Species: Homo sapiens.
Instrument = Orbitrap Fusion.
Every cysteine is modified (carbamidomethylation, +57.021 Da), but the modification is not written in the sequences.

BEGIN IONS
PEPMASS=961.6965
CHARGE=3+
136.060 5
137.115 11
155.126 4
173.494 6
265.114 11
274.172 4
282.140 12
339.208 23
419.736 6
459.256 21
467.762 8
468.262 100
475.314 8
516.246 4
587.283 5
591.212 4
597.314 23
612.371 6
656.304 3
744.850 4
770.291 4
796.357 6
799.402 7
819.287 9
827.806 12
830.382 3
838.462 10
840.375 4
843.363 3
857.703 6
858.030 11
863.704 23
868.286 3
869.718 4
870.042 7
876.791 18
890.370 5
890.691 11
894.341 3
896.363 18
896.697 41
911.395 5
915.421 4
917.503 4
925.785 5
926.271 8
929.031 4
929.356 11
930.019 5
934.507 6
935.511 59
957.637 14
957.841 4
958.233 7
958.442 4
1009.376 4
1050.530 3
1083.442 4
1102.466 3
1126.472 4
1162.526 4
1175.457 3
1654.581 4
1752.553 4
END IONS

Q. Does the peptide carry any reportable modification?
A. Yes. The peptide carries the following: a heavy SILAC label on R2, phosphorylation on S6, phosphorylation on T8, phosphorylation on S13, a heavy SILAC label on K21 and a heavy SILAC label on K24.

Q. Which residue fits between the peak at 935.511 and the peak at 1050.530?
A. Gap of 115.019 observed, consistent with residue mass 115.027 for aspartate (D).

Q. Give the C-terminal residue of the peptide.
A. The residue is lysine (K).

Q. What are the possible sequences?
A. DR(+10.01)PHAS(+79.97)GT(+79.97)DGDES(+79.97)EEDPPEHK(+8.01)PSK(+8.01) - firm, 99%

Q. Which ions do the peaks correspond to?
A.
  137.115 y1-H2O
  155.126 y1
  265.114 b2-NH3
  274.172 int(HK(+8.01))
  282.140 b2
  339.208 y3
  419.736 y7++
  459.256 y8-H2O++
  468.262 y8++
  475.314 y4
  516.246 b4
  587.283 b5
  591.212 b11-H3PO4++
  597.314 int(PPEHK(+8.01))
  612.371 y5
  656.304 b6-H3PO4
  838.462 y7
  894.341 b8-H3PO4
  917.503 y8-H2O
  925.785 b16-H3PO4++
  926.271 b16-H3PO4++ M+1
  929.031 precursor-H3PO4+++
  929.356 precursor-H3PO4+++ M+1
  935.511 y8
  1009.376 b9-H3PO4
  1050.530 y9